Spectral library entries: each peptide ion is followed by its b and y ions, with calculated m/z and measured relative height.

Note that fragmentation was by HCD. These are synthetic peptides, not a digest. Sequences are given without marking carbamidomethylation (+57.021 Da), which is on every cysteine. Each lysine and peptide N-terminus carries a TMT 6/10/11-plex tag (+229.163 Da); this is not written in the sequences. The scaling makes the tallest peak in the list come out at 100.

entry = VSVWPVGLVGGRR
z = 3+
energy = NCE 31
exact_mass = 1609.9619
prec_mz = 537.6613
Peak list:
175.119 = 41 (y1), 223.135 = 4 (y4²⁺), 272.669 = 9 (y5²⁺),
329.211 = 9 (y6²⁺), 357.722 = 17 (y7²⁺), 388.242 = 6 (y3),
416.271 = 7 (b2), 445.263 = 29 (y4), 455.783 = 32 (y9²⁺),
515.339 = 54 (b3), 544.331 = 22 (y5), 548.822 = 7 (y10²⁺),
598.357 = 6 (y11²⁺), 641.873 = 22 (y12²⁺), 657.415 = 10 (y6),
701.418 = 100 (b4), 714.437 = 43 (y7), 718.932 = 19 (b12²⁺),
813.505 = 9 (y8), 897.540 = 7 (b6), 910.558 = 10 (y9),
954.561 = 23 (b7), 1067.645 = 7 (b8)

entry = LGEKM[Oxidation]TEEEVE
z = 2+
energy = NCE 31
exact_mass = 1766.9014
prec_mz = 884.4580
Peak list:
148.060 = 4 (y1), 247.129 = 7 (y2), 343.254 = 25 (b1),
400.276 = 4 (b2), 517.309 = 7 (b5²⁺), 529.318 = 13 (b3),
567.833 = 7 (b6²⁺), 632.355 = 27 (b7²⁺), 696.876 = 35 (b8²⁺),
761.397 = 100 (b9²⁺), 810.931 = 68 (b10²⁺), 886.576 = 2 (b4)

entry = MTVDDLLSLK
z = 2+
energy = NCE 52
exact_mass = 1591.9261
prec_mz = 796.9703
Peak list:
361.211 = 98 (b1), 376.276 = 47 (y1), 462.258 = 55 (b2),
489.360 = 13 (y2), 561.327 = 12 (b3), 576.392 = 18 (y3),
676.354 = 39 (b4), 791.381 = 100 (b5), 904.465 = 10 (b6)

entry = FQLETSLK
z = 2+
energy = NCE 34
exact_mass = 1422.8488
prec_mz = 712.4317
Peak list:
376.276 = 97 (y1), 377.239 = 94 (b1), 489.360 = 33 (y2),
505.297 = 100 (b2), 576.392 = 47 (y3), 618.381 = 59 (b3),
677.440 = 98 (y4), 747.424 = 91 (b4), 806.482 = 94 (y5),
848.472 = 36 (b5), 919.566 = 85 (y6), 935.504 = 36 (b6),
1047.625 = 74 (y7), 1048.588 = 34 (b7)

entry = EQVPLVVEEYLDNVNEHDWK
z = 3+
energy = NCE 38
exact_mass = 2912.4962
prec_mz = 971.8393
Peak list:
359.213 = 21 (b1), 376.276 = 78 (y1), 407.724 = 19 (y4²⁺),
487.271 = 55 (b2), 529.267 = 9 (y6²⁺), 562.355 = 89 (y2),
578.801 = 4 (y7²⁺), 586.340 = 100 (b3), 635.823 = 8 (y8²⁺),
677.382 = 48 (y3), 683.393 = 6 (b4), 693.336 = 5 (y9²⁺),
796.477 = 69 (b5), 814.441 = 34 (y4), 895.545 = 71 (b6),
994.613 = 24 (b7), 1057.526 = 25 (y6), 1059.521 = 3 (y15²⁺),
1123.656 = 10 (b8), 1156.595 = 8 (y7), 1252.699 = 18 (b9),
1270.638 = 5 (y8), 1385.665 = 9 (y9), 1415.762 = 5 (b10),
1498.749 = 3 (y10)

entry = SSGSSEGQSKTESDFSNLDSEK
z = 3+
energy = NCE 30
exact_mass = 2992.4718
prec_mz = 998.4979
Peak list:
317.202 = 16 (b1), 376.276 = 70 (y1), 404.234 = 9 (b2),
461.256 = 9 (b3), 505.318 = 5 (y2), 548.288 = 7 (b4),
592.350 = 100 (y3), 635.320 = 7 (b5), 697.370 = 20 (b10²⁺),
707.377 = 34 (y4), 747.894 = 14 (b11²⁺), 764.362 = 27 (b6),
812.415 = 23 (b12²⁺), 820.461 = 16 (y5), 855.931 = 9 (b13²⁺),
913.444 = 93 (b14²⁺), 934.504 = 30 (y6), 949.442 = 23 (b8),
979.510 = 9 (y13²⁺), 986.979 = 14 (b15²⁺), 1021.536 = 18 (y7),
1036.474 = 7 (b9), 1087.516 = 18 (b17²⁺), 1115.566 = 16 (y16²⁺),
1144.058 = 9 (b18²⁺), 1168.605 = 52 (y8), 1201.572 = 32 (b19²⁺),
1283.632 = 9 (y9), 1370.664 = 16 (y10), 1600.754 = 11 (y12)

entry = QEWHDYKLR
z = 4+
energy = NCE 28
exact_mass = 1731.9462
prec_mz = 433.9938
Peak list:
175.119 = 7 (y1), 354.208 = 40 (y6³⁺), 358.229 = 13 (b1),
404.766 = 33 (y4²⁺), 405.708 = 13 (b4²⁺), 416.235 = 53 (y7³⁺),
462.279 = 100 (y5²⁺), 463.222 = 13 (b5²⁺), 482.591 = 13 (b7³⁺),
487.271 = 73 (b2), 520.285 = 13 (b8³⁺), 530.809 = 80 (y6²⁺),
673.351 = 13 (b3)